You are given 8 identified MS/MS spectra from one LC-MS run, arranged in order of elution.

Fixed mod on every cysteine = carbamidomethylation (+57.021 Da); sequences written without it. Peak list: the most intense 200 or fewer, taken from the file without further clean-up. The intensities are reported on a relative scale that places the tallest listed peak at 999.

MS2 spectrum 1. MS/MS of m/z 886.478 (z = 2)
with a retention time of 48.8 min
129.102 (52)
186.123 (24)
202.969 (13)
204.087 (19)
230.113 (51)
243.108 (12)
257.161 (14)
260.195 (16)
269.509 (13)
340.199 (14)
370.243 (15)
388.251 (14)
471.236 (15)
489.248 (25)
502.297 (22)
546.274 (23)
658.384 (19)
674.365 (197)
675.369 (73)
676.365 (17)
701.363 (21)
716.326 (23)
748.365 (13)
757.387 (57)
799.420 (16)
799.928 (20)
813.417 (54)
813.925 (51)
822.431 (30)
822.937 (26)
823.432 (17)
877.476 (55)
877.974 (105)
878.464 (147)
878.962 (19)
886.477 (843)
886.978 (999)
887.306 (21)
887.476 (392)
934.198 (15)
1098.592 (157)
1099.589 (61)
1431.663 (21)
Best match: KGATMGKPTNQGVNQLK
Est. probability: 99%
Not ruled out: -
Peak labels:
  129.10 y1-H2O
  186.12 b2
  230.11 int(GAT)
  243.11 int(NQ)
  257.16 b3
  260.20 y2
  340.20 b4-H2O
  370.24 y3-H2O
  388.25 y3
  471.24 b5-H2O
  489.25 b5
  502.30 y4
  546.27 b6
  658.38 y6
  674.37 b7
  675.37 b7 13C
  748.37 b15-NH3++
  813.42 b16++
  813.93 b16++ 13C
  822.43 y16++
  822.94 y16++ 13C
  823.43 y16++ 13C2
  877.48 precursor-H2O++
  877.97 precursor-NH3++
  886.48 precursor++
  886.98 precursor++ 13C
  887.48 precursor++ 13C2
  1098.59 y10
  1099.59 y10 13C

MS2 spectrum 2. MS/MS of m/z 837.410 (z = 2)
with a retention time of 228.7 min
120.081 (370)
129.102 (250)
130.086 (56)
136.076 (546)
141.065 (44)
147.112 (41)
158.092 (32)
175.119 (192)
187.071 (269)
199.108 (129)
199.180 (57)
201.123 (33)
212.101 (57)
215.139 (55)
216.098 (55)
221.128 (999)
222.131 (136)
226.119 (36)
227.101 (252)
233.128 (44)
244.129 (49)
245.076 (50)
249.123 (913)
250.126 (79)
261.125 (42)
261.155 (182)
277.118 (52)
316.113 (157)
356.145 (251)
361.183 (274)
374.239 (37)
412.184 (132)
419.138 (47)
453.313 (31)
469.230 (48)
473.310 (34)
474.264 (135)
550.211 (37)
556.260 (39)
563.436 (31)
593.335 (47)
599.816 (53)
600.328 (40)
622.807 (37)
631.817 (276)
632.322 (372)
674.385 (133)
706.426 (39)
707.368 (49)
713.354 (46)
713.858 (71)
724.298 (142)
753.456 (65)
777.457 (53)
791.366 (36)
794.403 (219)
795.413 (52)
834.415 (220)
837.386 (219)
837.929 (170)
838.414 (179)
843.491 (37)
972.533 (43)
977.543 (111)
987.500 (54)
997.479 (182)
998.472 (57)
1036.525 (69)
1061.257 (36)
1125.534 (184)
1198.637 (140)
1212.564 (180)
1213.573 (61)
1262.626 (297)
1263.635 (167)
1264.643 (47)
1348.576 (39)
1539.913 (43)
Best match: TFYPEEISSM(ox)VLNK
Est. probability: 99%
Not ruled out: -
Peak labels:
  120.08 imm. F
  129.10 y1-H2O
  130.09 y1-NH3
  136.08 imm. Y
  147.11 y1
  199.11 int(PE-CO)
  201.12 int(IS)
  221.13 a2
  222.13 a2 13C
  227.10 int(PE)
  233.13 int(YP-CO)
  244.13 y2-NH3
  249.12 b2
  250.13 b2 13C
  261.13 int(YP)
  261.16 y2
  356.15 int(PEE)
  374.24 y3
  412.18 b3
  469.23 int(PEEI)
  473.31 y4
  556.26 int(PEEIS)
  599.82 y11-CH4SO++
  622.81 y11-H2O++
  631.82 y11++
  632.32 y11++ 13C
  707.37 y6
  713.35 y12++
  713.86 y12++ 13C
  794.40 y7
  795.41 y7 13C
  843.49 y8-CH4SO
  972.53 y9-CH4SO
  1036.53 y9
  1262.63 y11
  1263.64 y11 13C
  1264.64 y11 13C2
Probably co-isolated: ADEFSQYCSILGER [z=2] - y1 175.12, b2 187.07, b3 316.11, y3 361.18, y4 474.26, b5 550.21, y6 674.39, y7 834.42, y8 997.48, y9 1125.53, y10 1212.56

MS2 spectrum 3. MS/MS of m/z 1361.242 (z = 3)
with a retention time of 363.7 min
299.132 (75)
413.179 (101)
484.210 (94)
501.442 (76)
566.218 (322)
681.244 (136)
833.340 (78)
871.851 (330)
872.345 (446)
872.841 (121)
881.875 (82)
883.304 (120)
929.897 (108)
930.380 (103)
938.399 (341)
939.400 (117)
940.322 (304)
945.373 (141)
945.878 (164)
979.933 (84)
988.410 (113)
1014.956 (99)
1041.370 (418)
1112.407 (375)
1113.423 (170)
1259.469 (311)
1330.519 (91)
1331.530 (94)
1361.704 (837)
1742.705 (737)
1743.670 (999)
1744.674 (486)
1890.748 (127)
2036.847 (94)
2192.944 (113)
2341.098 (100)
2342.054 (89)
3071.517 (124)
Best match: TGQCQQTFTGHESDINAVAFFPNSNAFATGSDDACCR
Est. probability: 90%
Not ruled out: -
Peak labels:
  413.18 int(PNSN)
  566.22 y4
  681.24 y5
  871.85 y16++
  872.35 y16++ 13C
  872.84 y16++ 13C2
  883.30 y7
  929.90 b17-NH3++
  938.40 b17++
  940.32 y8
  945.37 y17++
  945.88 y17++ 13C
  1014.96 b19-NH3++
  1041.37 y9
  1112.41 y10
  1259.47 y11
  1330.52 y12
  1331.53 y12 13C
  1742.71 y16
  2036.85 y18
  2192.94 b20

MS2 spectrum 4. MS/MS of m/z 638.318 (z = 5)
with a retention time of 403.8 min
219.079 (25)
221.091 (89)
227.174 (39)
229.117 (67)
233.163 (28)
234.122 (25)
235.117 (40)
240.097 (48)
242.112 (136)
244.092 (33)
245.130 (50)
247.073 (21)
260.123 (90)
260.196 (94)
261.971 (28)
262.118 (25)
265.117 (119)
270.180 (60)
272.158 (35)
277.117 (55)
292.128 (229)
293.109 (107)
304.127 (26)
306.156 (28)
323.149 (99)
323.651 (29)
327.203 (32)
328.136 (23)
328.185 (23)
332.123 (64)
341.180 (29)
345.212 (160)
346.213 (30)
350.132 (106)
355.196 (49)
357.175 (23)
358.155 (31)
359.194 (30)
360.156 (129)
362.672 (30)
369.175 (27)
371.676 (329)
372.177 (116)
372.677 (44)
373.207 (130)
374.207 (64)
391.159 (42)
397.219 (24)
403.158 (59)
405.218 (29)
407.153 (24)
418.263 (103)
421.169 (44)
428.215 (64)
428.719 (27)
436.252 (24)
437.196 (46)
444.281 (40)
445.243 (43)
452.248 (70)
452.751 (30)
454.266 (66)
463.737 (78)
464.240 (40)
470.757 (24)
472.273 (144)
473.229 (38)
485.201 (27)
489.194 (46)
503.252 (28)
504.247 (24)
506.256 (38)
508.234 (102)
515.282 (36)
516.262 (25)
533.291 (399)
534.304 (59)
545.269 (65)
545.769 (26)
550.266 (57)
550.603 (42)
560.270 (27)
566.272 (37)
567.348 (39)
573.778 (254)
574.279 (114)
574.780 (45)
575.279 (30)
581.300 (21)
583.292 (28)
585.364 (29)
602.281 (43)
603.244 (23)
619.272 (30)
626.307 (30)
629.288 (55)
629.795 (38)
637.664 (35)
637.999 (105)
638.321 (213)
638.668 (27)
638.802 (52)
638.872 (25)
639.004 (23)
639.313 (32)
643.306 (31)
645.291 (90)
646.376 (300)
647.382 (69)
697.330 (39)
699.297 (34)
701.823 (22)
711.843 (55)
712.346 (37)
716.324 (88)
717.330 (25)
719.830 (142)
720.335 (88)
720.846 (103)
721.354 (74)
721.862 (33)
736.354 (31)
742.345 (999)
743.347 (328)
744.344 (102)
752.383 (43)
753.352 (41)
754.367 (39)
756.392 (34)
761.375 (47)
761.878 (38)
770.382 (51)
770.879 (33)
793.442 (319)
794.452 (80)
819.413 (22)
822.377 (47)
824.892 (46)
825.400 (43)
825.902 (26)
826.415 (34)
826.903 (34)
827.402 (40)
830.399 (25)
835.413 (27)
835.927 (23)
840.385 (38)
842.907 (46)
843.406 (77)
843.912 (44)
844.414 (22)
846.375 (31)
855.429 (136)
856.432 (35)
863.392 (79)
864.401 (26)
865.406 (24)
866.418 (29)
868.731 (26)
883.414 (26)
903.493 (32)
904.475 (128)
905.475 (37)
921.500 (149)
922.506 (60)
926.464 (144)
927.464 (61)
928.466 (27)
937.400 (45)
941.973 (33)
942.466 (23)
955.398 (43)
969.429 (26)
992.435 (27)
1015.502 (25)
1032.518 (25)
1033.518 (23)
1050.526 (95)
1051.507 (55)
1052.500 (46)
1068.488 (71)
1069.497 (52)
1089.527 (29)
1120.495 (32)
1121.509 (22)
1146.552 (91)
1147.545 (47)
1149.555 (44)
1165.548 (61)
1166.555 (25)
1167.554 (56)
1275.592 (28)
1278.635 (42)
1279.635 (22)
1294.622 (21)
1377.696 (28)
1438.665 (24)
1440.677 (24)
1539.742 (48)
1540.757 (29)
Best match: TTGIVLDSGDGVSHTVPIYEGYALPHAMMR
Est. probability: 90%
Not ruled out: -
Peak labels:
  221.09 int(GY)
  229.12 int(LD)
  235.12 int(PH)
  242.11 b3-H2O
  260.12 b3
  265.12 int(YE-CO)
  270.18 int(GIV)
  272.16 int(TGI)
  292.13 int(GYA)
  293.11 int(YE)
  306.16 y2
  323.15 y5++
  323.65 y5++ 13C
  328.19 int(VLD)
  332.12 int(YEG-H2O)
  345.21 a4
  346.21 a4 13C
  350.13 int(YEG)
  355.20 b4-H2O
  371.68 y6++
  372.18 y6++ 13C
  372.68 y6++ 13C2
  373.21 b4
  374.21 int(PIY)
  421.17 int(EGYA)
  428.22 y7++
  428.72 y7++ 13C
  437.20 y3
  444.28 a5
  445.24 int(YALP)
  454.27 b5-H2O
  463.74 y8++
  464.24 y8++ 13C
  472.27 b5
  508.23 y4
  545.27 y9++
  545.77 y9++ 13C
  550.27 y14+++
  550.60 y14+++ 13C
  560.27 int(PIYEG)
  567.35 b6-H2O
  573.78 y10++
  574.28 y10++ 13C
  574.78 y10++ 13C2
  575.28 y10++ 13C3
  583.29 y15+++
  585.36 b6
  629.29 y11-H2O++
  629.80 y11-H2O++ 13C
  645.29 y5
  711.84 b15-H2O++
  712.35 b15-H2O++ 13C
  719.83 y12++
  720.34 y12++ 13C
  720.85 b15++
  721.35 b15++ 13C
  742.35 y6
  743.35 y6 13C
  744.34 y6 13C2
  761.38 b16-H2O++
  761.88 b16-H2O++ 13C
  770.38 b16++
  770.88 b16++ 13C
  824.89 y14++
  825.40 y14++ 13C
  825.90 y14++ 13C2
  855.43 y7
  856.43 y7 13C
  926.46 y8
  927.46 y8 13C
  928.47 y8 13C2
  1089.53 y9
  1146.55 y10
  1275.59 y11
  1438.67 y12
  1440.68 b15
  1539.74 b16
  1540.76 b16 13C

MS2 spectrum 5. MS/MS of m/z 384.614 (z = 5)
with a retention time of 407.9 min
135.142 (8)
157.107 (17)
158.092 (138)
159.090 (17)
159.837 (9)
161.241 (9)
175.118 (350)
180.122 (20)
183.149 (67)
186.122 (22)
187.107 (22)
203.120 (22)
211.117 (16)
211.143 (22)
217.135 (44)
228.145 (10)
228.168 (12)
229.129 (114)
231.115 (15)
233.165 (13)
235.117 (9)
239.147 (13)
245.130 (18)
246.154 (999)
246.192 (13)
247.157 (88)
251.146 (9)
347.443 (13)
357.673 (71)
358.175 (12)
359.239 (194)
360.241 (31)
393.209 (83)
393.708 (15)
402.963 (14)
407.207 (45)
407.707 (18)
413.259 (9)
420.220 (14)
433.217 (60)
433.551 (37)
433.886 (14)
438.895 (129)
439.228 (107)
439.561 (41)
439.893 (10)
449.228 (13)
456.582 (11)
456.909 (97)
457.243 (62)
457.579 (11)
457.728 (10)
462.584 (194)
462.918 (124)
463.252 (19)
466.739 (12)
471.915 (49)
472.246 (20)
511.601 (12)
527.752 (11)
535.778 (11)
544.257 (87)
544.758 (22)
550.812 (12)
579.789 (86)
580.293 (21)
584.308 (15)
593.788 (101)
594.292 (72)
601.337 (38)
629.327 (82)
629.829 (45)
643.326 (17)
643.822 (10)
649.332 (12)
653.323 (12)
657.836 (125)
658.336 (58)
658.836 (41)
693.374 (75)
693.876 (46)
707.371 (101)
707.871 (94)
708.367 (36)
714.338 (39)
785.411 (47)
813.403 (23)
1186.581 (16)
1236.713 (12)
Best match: KVMIEPHRHEGVFIAR
Est. probability: 99%
Not ruled out: -
Peak labels:
  157.11 y1-H2O
  158.09 y1-NH3
  175.12 y1
  180.12 y3++
  203.12 int(VM-CO)
  211.14 b2-NH3
  217.14 int(MI-CO)
  228.15 y2-H2O
  228.17 b2
  229.13 y2-NH3
  231.12 int(VM)
  235.12 int(PH)
  245.13 int(MI)
  246.15 y2
  247.16 y2 13C
  359.24 y3
  360.24 y3 13C
  438.90 b11+++
  439.23 b11+++ 13C
  439.56 b11+++ 13C2
  439.89 b11+++ 13C3
  471.92 b12+++
  472.25 b12+++ 13C
  584.31 b5-NH3
  601.34 b5
  629.33 b10++
  629.83 b10++ 13C
  649.33 b11-NH3++
  657.84 b11++
  658.34 b11++ 13C
  658.84 b11++ 13C2
  707.37 b12++
  707.87 b12++ 13C
  708.37 b12++ 13C2
  714.34 int(PHRHEG)

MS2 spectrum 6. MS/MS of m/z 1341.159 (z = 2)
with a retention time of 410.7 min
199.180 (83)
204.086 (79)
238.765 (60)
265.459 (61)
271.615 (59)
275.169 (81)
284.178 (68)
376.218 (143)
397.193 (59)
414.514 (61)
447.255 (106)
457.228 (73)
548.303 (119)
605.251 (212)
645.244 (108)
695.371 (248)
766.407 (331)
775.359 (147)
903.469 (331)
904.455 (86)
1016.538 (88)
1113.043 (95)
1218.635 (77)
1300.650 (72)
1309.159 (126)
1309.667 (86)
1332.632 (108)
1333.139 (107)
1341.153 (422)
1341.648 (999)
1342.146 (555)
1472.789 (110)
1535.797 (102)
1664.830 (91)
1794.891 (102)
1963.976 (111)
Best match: IIDDNFGIEEGLM(ox)TTIHAFTATQK
Est. probability: 99%
Not ruled out: -
Peak labels:
  199.18 a2
  275.17 y2
  376.22 y3
  447.26 y4
  457.23 b4
  548.30 y5
  695.37 y6
  766.41 y7
  775.36 b7
  903.47 y8
  1113.04 y20++
  1218.64 y11
  1309.16 precursor-CH4SO++
  1309.67 precursor-CH4SO++ 13C
  1332.63 precursor-NH3++
  1333.14 precursor-NH3++ 13C
  1341.15 precursor++
  1341.65 precursor++ 13C
  1342.15 precursor++ 13C2
  1535.80 y14
  1664.83 y15
  1963.98 y18

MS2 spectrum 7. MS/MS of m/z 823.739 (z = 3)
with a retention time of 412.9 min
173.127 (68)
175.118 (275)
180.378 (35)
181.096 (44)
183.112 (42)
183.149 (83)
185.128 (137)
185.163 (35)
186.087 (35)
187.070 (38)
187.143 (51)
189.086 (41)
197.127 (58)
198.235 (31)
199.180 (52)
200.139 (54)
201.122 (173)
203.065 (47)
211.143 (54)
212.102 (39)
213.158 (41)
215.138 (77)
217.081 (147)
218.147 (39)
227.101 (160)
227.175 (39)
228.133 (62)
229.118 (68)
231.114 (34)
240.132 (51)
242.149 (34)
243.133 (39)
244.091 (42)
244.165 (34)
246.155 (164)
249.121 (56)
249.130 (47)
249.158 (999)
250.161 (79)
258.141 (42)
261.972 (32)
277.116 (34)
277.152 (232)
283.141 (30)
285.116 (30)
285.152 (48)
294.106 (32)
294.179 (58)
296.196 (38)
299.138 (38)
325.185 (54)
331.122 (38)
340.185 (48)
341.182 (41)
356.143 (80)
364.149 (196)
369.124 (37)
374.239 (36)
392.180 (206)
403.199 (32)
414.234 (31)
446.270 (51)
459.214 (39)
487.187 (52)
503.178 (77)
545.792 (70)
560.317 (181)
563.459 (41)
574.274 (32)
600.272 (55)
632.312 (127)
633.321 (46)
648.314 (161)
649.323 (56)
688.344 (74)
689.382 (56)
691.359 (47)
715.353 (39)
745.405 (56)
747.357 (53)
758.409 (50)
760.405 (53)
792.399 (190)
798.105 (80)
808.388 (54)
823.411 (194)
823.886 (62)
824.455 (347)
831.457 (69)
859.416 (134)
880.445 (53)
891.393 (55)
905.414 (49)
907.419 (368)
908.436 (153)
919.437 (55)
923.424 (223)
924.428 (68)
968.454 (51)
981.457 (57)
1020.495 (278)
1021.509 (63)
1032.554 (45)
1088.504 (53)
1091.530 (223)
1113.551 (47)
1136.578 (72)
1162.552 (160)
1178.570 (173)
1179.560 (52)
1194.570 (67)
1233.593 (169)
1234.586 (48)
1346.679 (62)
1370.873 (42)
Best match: IYPEEM(ox)IQTGISAIDTMNSIAR
Est. probability: 99%
Not ruled out: -
Peak labels:
  175.12 y1
  240.13 int(GIS-H2O)
  246.16 y2
  249.16 a2
  250.16 a2 13C
  258.14 int(GIS)
  277.15 b2
  356.14 int(PEE)
  446.27 y4
  503.18 int(PEEM(ox))
  560.32 y5
  691.36 y6
  792.40 y7
  907.42 y8
  1020.50 y9
  1088.50 y20-NH3++
  1091.53 y10
  1178.57 y11

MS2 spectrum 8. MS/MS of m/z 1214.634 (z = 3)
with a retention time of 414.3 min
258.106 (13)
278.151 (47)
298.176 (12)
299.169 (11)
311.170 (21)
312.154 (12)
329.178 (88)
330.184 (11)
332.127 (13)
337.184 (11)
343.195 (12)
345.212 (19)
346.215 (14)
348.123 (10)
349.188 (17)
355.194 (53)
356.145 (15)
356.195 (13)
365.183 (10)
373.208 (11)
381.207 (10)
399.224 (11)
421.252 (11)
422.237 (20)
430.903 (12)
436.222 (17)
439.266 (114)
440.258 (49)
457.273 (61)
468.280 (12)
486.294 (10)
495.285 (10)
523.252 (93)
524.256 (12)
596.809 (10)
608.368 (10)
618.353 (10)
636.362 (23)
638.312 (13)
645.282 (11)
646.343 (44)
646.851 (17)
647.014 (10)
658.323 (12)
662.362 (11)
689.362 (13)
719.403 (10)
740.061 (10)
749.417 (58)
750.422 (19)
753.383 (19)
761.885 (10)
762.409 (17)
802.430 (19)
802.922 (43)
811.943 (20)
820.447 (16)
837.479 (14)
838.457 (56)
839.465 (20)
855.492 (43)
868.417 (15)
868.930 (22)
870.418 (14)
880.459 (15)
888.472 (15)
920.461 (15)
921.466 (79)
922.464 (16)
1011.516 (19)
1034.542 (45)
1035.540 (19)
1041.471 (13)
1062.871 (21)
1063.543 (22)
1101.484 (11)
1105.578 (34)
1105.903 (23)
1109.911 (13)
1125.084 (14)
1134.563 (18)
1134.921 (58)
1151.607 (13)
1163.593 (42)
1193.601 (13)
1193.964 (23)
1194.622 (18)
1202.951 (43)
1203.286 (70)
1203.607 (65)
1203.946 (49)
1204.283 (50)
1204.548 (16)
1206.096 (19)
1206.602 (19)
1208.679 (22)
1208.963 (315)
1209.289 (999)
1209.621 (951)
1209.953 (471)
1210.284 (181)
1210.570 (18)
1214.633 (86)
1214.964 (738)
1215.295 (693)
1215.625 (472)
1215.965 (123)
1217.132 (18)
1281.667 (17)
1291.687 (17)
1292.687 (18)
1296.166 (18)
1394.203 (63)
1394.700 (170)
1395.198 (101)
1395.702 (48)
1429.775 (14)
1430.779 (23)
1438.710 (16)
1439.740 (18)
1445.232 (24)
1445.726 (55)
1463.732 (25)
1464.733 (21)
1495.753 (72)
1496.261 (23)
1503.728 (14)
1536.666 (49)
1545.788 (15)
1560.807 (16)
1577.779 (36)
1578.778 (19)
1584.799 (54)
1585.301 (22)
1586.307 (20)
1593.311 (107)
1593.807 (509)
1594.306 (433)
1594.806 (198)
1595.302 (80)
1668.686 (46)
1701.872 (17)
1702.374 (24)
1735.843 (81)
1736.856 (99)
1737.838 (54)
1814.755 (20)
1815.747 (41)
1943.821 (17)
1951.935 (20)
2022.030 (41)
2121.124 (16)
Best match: QLSKPVTTPEEIAQVATISANGDKEIGDLISSAMK
Est. probability: 90%
Not ruled out: -
Peak labels:
  278.15 y2
  298.18 int(PVT)
  299.17 int(AQV)
  311.17 b3-H2O
  312.15 b3-NH3
  329.18 b3
  330.18 b3 13C
  349.19 y3
  356.15 int(PEE)
  373.21 int(ATIS)
  399.22 int(PVTT)
  436.22 y4
  439.27 b4-H2O
  457.27 b4
  523.25 y5
  524.26 y5 13C
  596.81 b11-H2O++
  636.36 b6-NH3
  646.34 y12++
  646.85 y12++ 13C
  662.36 b12++
  689.36 b13-NH3++
  749.42 y7
  750.42 y7 13C
  753.38 b14-NH3++
  802.43 b15-H2O++
  802.92 b15-NH3++
  837.48 b8-H2O
  838.46 b8-NH3
  839.47 b8-NH3 13C
  855.49 b8
  868.42 y17++
  888.47 b17-H2O++
  921.47 y9
  922.46 y9 13C
  1034.54 y10
  1035.54 y10 13C
  1163.59 y11
  1193.60 b11-NH3
  1208.96 precursor-NH3+++
  1209.29 precursor-NH3+++ 13C
  1209.62 precursor-NH3+++ 13C2
  1209.95 precursor-NH3+++ 13C3
  1214.63 precursor+++
  1291.69 y12
  1292.69 y12 13C
  1296.17 b25-NH3++
  1394.20 y27++
  1394.70 y27++ 13C
  1395.20 y27++ 13C2
  1395.70 y27++ 13C3
  1438.71 b28-NH3++
  1445.73 y14-H2O
  1463.73 y14
  1464.73 y14 13C
  1577.78 y15
  1578.78 y15 13C
  1584.80 y31-NH3++
  1585.30 y31-NH3++ 13C
  1593.31 y31++
  1735.84 y17
  1736.86 y17 13C

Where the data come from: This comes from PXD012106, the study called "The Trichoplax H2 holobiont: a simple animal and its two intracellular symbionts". This one is from Trichoplax sp. H2. Experimental condition: material: whole animals. Protein digestion was performed with trypsin. Acquisition: HCD on Q Exactive.